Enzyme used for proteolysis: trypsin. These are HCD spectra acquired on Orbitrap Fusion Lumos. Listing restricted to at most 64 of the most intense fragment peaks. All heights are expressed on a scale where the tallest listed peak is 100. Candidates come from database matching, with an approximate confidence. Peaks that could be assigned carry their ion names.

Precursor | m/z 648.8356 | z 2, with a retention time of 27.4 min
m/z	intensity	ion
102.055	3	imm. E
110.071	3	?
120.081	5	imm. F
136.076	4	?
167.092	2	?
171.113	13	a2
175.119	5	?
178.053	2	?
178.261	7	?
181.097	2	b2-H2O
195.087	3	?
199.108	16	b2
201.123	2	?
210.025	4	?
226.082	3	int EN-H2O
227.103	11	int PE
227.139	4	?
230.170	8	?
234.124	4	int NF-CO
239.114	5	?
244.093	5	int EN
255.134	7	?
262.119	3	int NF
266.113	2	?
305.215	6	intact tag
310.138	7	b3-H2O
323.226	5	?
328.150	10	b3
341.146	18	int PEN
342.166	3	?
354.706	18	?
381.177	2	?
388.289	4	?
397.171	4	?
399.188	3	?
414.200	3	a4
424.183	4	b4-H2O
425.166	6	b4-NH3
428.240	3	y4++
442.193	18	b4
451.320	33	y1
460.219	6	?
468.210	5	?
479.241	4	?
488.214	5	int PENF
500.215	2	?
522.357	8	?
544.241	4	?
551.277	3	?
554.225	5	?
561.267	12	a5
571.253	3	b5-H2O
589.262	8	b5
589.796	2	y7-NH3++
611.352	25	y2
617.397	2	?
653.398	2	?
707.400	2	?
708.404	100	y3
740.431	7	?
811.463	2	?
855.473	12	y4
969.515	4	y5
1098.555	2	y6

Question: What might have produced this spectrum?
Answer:
1) TPENFPC[Carbamidomethyl]K[TMTpro] (high, 99%)

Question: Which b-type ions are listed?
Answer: b2, b3, b4 and b5.

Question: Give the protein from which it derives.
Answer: Plasminogen (Plg, P20918), residues 310 to 317.

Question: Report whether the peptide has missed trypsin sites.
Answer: The peptide contains none.

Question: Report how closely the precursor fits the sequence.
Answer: Calculated m/z 648.8325 implies an error of +4.8 ppm.